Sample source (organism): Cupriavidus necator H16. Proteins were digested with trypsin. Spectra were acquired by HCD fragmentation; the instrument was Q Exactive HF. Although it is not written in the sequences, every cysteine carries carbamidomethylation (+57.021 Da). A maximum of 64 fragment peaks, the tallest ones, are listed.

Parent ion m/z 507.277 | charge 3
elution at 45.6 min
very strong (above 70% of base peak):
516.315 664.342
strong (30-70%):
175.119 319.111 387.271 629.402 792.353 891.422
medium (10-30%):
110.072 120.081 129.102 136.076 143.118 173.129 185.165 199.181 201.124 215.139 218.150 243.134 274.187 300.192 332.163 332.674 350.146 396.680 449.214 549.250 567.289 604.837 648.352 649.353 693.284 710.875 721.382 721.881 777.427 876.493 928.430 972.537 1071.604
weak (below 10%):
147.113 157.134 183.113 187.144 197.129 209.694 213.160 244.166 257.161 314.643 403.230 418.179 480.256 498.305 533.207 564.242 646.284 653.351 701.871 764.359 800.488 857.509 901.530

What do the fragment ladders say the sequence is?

With a charge of 3+, the precursor at m/z 507.277 amounts to 1518.809 Da as a neutral molecule.

The y ladder begins at 19.018 (water plus a proton) and is read from the C-terminus:
y1 175.119: +156.101 = R
y2 274.187: +99.068 = V
y3 387.271: +113.084 = L/I
y4 516.315: +129.044 = E
y5 629.402: +113.087 = L/I
y7 857.509: +228.107 = a gap, perhaps D + L/I, or E + V, or M + P
y8 972.537: +115.028 = D
y9 1071.604: +99.067 = V
Gap between the last y ion and the whole peptide (MH+): 448.21 = an unassigned stretch

The b series goes from the N-terminus, and its starting value is a proton (1.007):
b2 197.129: +196.122 = a gap, perhaps P + V
b4 449.214: +252.085 = a gap, perhaps D + H
b(n) 792.353: +343.139 = an unassigned stretch
b(n) 891.422: +99.069 = V

Across the two ladders, b 792.353 to the complement of y 857.509: 129.04 = E

These steps get as far as {196.122}{252.085}VDEVLELVR, leaving the gaps open. Mass does not tell L from I, so L stands for either.

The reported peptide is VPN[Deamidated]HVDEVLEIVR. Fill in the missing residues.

196.122 Da is VP, whose residues add up to 196.121.
252.085 Da is N[Deamidated]H, whose residues add up to 252.086.
Its calculated mass is 1518.804 Da, and the precursor gives 1518.809.

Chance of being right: 98%
Matched peaks: 175.119 is y1 +R, 274.187 is y2 +V, 387.271 is y3 +I, 516.315 is y4 +E, 629.402 is y5 +L, 857.509 is y7 +EV, 972.537 is y8 +D, 1071.604 is y9 +V, 604.837 is y10++ +H, 710.875 is y12++ +PN[Deamidated], 197.129 is b2 +VP, 449.214 is b4 +N[Deamidated]H, 792.353 is b7 +VDE, 396.680 is b7++, 891.422 is b8 +V, 257.161 is y2-NH3, 498.305 is y4-H2O, 701.871 is y12-H2O++, 646.284 is b6-NH3, 764.359 is a7, 185.165 is internal VL-CO, 213.160 is internal VL, 215.139 is internal LE-CO, 243.134 is internal LE, 350.146 is internal PN[Deamidated]H, 564.242 is internal PN[Deamidated]HVD, 693.284 is internal PN[Deamidated]HVDE, 110.072 is immonium H